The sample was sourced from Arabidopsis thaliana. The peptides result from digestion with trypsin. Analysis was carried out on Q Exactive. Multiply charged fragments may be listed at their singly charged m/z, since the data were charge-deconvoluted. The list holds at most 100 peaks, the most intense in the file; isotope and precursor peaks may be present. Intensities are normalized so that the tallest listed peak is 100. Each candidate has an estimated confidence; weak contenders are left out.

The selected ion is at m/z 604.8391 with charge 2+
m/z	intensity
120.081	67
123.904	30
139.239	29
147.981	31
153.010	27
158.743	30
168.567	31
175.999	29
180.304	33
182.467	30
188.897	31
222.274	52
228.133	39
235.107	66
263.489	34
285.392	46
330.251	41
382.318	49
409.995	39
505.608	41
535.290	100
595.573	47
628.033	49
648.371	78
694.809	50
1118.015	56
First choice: FSINVLQLM[+15.9949]K
Reliability: probable
Mods: oxidation on M9
Mass error: +0.1 ppm
Share of listed intensity explained: 27%
Bond coverage: 3 of 9
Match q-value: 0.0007
Order taken from the database: F1-S2, I3-V5, Q7-K10
Interpreted peaks: y4 535.290, y5 648.371, b2 235.107, imm. F 120.081